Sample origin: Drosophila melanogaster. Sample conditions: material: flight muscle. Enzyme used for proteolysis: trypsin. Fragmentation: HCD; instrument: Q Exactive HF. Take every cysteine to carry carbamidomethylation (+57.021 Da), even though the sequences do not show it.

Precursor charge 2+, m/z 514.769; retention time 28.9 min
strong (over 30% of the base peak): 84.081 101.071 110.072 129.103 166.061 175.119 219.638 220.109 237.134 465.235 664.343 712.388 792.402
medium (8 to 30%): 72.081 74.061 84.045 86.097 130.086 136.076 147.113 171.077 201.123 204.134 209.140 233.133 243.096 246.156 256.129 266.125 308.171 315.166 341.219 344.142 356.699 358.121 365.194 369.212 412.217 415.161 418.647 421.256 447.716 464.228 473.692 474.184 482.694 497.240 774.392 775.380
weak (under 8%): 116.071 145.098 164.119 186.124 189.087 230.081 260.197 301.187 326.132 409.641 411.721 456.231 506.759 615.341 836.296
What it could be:
#1 VHQSISMAR: firm
PTMs: none | Monoisotopic mass: 1027.5233 Da | Intensity explained: 44% | Backbone bonds with an ion: 6 of 8 | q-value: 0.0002 | Species: Drosophila melanogaster | Order not shown by the fragments: S4-I5, S6-M7
Interpreted peaks: 175.119 = y1, 246.156 = y2, 464.228 = y4, 664.343 = y6, 792.402 = y7, 465.235 = y8^2+, 237.134 = b2, 365.194 = b3, 774.392 = y7-H2O, 775.380 = y7-NH3, 456.231 = y8-H2O^2+, 209.140 = a2, 72.081 = Imm-V, 84.045 = Imm-Q-NH3, 86.097 = Imm-L/I, 101.071 = Imm-Q, 110.072 = Imm-H